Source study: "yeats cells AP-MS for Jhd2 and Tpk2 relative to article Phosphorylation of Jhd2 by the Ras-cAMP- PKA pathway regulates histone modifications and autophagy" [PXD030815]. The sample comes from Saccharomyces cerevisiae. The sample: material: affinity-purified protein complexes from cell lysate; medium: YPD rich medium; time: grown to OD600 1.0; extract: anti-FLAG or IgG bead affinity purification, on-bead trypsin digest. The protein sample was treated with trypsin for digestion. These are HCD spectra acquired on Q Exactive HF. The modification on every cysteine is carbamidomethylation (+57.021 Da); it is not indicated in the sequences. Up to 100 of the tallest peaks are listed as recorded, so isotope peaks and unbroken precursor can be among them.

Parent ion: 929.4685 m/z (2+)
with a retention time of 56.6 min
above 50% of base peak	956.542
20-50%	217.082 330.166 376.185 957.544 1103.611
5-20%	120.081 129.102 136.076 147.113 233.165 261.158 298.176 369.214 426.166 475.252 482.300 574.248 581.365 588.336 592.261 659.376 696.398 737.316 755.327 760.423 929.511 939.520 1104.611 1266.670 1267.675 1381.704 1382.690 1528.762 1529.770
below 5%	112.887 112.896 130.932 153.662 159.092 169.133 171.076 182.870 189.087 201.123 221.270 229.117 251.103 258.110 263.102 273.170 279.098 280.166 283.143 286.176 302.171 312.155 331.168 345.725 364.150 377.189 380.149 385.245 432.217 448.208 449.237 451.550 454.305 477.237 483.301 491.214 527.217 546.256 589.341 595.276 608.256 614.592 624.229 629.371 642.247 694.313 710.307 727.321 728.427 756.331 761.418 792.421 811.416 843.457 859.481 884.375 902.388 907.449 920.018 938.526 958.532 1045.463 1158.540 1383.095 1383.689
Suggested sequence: TDLFDYFPVTALVDNK 0.99
Modified residues: none
Error: +1.5 ppm
Bonds covered: 14 of 15
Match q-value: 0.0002
Taxon: Saccharomyces cerevisiae
Assignments: y9 956.542, y10 1103.611, y9 iso1 957.544, b3 330.166, y3 376.185, b2 217.082, y12 1381.704, y10 iso1 1104.611, y7 760.423, immonium F 120.081, y11 1266.670, y4 475.252, internal PVTAL 482.300, y2 261.158, y5 588.336, immonium Y 136.076, internal PVTALV 581.365, y6 659.376, y11 iso1 1267.675, internal PVTA 369.214, internal FDY 426.166, b5 592.261, b6 755.327, y13 1528.762, internal PVT 298.176, y9-NH3 939.520, y13 iso1 1529.770, b5-H2O 574.248, y1-H2O 129.102, y1 147.113, b6-H2O 737.316, a2 189.087, internal VT 201.123, b3 iso1 331.168, internal FD 263.102, internal DLFD 491.214, a4 449.237, y9-H2O 938.526, b4 477.237, internal DY 279.098, internal DL 229.117, a3 302.171, b3-H2O 312.155, internal TAL 286.176, y8 859.481, internal PVTAL iso1 483.301, b6 iso1 756.331, internal PVT-H2O 280.166, y3 iso1 377.189, b7 902.388, b7-H2O 884.375, internal VTAL 385.245, y5 iso1 589.341, internal DY-CO 251.103